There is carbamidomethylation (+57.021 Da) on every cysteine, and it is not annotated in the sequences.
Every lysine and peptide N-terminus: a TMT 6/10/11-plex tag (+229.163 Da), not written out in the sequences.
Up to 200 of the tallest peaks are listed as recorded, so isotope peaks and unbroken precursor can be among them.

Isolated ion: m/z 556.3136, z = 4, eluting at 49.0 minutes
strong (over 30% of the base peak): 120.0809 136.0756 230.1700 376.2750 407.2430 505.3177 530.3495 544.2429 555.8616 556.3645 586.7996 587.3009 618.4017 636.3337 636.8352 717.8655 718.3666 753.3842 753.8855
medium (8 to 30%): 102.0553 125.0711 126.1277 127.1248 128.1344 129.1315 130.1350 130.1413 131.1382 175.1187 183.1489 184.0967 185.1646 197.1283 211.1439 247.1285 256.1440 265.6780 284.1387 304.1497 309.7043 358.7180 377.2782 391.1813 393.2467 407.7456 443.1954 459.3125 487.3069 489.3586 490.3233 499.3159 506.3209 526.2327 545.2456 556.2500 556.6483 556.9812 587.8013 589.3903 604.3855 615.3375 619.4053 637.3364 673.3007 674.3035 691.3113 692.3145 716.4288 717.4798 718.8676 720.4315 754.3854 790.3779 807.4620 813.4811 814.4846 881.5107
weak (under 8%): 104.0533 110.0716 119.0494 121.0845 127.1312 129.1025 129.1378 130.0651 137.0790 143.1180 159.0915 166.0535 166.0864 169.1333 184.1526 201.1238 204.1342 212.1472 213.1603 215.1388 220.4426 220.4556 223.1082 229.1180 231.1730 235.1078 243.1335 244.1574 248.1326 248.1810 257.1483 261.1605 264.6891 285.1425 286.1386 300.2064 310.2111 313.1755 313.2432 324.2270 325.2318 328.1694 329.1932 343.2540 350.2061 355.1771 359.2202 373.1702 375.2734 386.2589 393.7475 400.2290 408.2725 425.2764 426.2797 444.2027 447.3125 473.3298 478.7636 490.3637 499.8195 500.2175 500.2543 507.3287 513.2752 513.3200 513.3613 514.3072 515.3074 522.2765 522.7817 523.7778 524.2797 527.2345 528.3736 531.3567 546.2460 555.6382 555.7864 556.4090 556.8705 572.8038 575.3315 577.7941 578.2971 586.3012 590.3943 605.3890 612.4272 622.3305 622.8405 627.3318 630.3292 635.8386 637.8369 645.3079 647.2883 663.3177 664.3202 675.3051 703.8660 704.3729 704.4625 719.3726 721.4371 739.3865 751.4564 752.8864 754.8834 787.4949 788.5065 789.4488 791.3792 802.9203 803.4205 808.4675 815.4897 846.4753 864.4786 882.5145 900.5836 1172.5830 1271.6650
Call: RNDMPLSEVYAVIEK, near certain, 99%
Mass error: +3.2 ppm
Matched intensity: 50%
Bond coverage: 10 of 14
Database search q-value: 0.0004
Species: Oceanidesulfovibrio marinus
Precursor neutral mass: 2221.225 Da
Peak labels: 376.2750 = y1; 505.3177 = y2; 618.4017 = y3; 309.7043 = y3²⁺; 615.3375 = b3; 478.7636 = b6²⁺; 522.2765 = b7²⁺; 1172.5830 = b8; 586.7996 = b8²⁺; 1271.6650 = b9; 636.3337 = b9²⁺; 717.8655 = b10²⁺; 753.3842 = b11²⁺; 802.9203 = b12²⁺; 487.3069 = y2-H2O; 244.1574 = y2-H2O²⁺; 513.2752 = b7-H2O²⁺; 577.7941 = b8-H2O²⁺; 627.3318 = b9-H2O²⁺; 183.1489 = PL-CO internal; 185.1646 = VI-CO internal; 201.1238 = LS internal; 211.1439 = PL internal; 213.1603 = VI internal; 215.1388 = IE-CO internal; 229.1180 = EV internal; 235.1078 = YA internal; 243.1335 = IE internal; 102.0553 = imm E; 104.0533 = imm M; 136.0756 = imm Y; 230.1700 = cleaved tag; 126.1277 = reporter; 127.1248 = reporter; 127.1312 = reporter; 128.1344 = reporter; 129.1315 = reporter; 129.1378 = reporter; 130.1350 = reporter; 130.1413 = reporter; 131.1382 = reporter; 137.0790 = imm Y M+1; 184.1526 = PL-CO internal M+1; 212.1472 = PL internal M+1; 231.1730 = cleaved tag M+1; 377.2782 = y1 M+1; 506.3209 = y2 M+1; 507.3287 = y2 M+2; 522.7817 = b7²⁺ M+1; 578.2971 = b8-H2O²⁺ M+1; 587.3009 = b8²⁺ M+1; 587.8013 = b8²⁺ M+2; 619.4053 = y3 M+1; 636.8352 = b9²⁺ M+1; 637.3364 = b9²⁺ M+2; 637.8369 = b9²⁺ M+3; 718.3666 = b10²⁺ M+1; 718.8676 = b10²⁺ M+2; 719.3726 = b10²⁺ M+3; 753.8855 = b11²⁺ M+1; 754.3854 = b11²⁺ M+2; 754.8834 = b11²⁺ M+3; 803.4205 = b12²⁺ M+1

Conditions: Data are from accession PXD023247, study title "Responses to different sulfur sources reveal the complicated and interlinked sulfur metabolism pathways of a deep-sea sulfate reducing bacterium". Material from Oceanidesulfovibrio marinus was analysed. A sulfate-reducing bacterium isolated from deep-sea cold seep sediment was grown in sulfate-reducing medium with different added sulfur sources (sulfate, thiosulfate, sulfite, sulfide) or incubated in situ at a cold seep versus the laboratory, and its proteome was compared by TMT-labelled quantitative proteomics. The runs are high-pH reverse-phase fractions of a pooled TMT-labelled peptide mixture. The sample: run type: fraction series; strain: CS1; material: cells. Proteins were digested with trypsin. Which instrument and fragmentation? Q Exactive Plus and HCD.